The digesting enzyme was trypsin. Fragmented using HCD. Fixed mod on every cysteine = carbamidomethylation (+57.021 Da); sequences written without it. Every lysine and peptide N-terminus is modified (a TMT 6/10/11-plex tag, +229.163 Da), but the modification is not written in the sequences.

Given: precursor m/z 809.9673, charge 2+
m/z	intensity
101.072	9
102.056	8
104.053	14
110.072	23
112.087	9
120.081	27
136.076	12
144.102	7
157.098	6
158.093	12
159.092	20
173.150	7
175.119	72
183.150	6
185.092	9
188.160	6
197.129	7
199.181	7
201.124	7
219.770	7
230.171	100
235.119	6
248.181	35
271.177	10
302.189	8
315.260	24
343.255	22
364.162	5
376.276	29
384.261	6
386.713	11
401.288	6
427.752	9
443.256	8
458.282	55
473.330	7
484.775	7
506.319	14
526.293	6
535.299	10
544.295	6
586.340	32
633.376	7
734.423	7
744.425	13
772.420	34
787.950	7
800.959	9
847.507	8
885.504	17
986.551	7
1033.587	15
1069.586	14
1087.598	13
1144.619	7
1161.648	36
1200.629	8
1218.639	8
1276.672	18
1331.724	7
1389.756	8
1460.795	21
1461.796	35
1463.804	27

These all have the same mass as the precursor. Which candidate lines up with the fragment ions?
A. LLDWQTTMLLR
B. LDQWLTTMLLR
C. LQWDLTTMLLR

Select B (LDQWLTTMLLR). For the b and y ions, the match counts are 11 for A, 17 for B and 13 for C.

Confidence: high, 99%
Explained peaks: y1+ (175.12) | y3+ (401.29) | y5+ (633.38) | y6+ (734.42) | y7+ (847.51) | y8+ (1033.59) | y9+ (1161.65) | y10+ (1276.67) | b1+ (343.26) | b2+ (458.28) | b3+ (586.34) | b4+ (772.42) | b5+ (885.50) | b6+ (986.55) | b7+ (1087.60) | b8+ (1218.64) | b9+ (1331.72) | y1-NH3+ (158.09) | y2-NH3+ (271.18) | y3-NH3+ (384.26) | y9-NH3+ (1144.62) | b7-H2O+ (1069.59) | b8-H2O+ (1200.63) | a1+ (315.26) | a4+ (744.43) | precursor-H2O++ (800.96) | Q immonium (101.07) | M immonium (104.05) | R-NH3 immonium (112.09) | W immonium (159.09) | intact tag (230.17)